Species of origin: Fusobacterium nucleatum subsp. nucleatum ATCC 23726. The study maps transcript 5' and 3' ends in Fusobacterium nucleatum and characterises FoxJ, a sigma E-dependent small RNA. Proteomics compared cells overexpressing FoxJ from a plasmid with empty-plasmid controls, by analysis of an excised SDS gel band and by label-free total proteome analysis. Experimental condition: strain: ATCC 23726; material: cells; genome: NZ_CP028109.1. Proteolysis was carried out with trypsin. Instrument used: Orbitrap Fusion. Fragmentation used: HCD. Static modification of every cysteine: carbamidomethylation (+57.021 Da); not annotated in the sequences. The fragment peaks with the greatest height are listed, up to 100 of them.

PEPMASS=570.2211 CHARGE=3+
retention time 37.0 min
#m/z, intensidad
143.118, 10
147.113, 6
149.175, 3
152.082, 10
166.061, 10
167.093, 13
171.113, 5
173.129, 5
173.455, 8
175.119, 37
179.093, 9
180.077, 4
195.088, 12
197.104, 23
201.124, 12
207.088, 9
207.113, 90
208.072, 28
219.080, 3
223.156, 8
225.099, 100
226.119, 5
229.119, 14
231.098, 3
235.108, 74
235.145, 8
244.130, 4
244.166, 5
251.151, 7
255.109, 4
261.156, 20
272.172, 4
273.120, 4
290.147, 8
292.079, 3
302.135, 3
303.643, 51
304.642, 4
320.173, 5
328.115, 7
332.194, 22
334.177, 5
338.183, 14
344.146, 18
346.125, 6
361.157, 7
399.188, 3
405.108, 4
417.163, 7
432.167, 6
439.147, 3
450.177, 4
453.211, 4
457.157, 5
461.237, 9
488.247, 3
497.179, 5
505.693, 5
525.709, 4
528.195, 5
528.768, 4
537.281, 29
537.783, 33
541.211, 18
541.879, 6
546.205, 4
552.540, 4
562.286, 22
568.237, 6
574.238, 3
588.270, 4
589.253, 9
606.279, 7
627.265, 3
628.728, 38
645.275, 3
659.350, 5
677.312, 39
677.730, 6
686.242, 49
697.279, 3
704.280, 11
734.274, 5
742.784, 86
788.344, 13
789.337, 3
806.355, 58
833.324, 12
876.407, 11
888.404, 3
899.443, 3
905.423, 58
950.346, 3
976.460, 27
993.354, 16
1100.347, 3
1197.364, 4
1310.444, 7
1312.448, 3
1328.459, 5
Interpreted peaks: 175.12: y_1+, 197.10: a_2+, 207.09: b_2-H2O+, 225.10: b_2+, 273.12: y_2-NH3+, 290.15: y_2+, 303.64: y_4++, 320.17: b_3-H2O+, 338.18: b_3+, 344.15: LDD internal, 361.16: y_5++, 405.11: CED internal, 417.16: y_6-NH3++, 432.17: DCR internal, 453.21: b_4+, 497.18: y_7-NH3++, 505.69: y_7++, 541.21: y_12+++, 568.24: b_5+, 588.27: y_4-H2O+, 589.25: y_4-NH3+, 606.28: y_4+, 628.73: y_9++, 677.73: y_10-NH3++, 686.24: y_10++, 704.28: y_5-NH3+, 734.27: y_11-NH3++, 742.78: y_11++, 833.32: y_6-NH3+, 993.35: y_7-NH3+
Suggested sequence: SHLDDMCEDCRDR (0.99)
PTMs: only the fixed ones
Formula: C63H101N23O27S3
Calculated monoisotopic mass: 1707.6399 Da
Mass error: +0.9 ppm
Matched intensity: 41%
Backbone bonds with an ion: 10 of 12
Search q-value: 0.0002
Precursor neutral mass: 1707.641 Da
Order not fixed by the main ion series: C7-E8, C10-R11
Probably mixed in: YAVEDTEANK [z=2] - 147.11: y_1+, 235.11: b_2+, 261.16: y_2+, 332.19: y_3+, 334.18: b_3+, 461.24: y_4+, 562.29: y_5+, 677.31: y_6+, 806.36: y_7+, 905.42: y_8+, 976.46: y_9+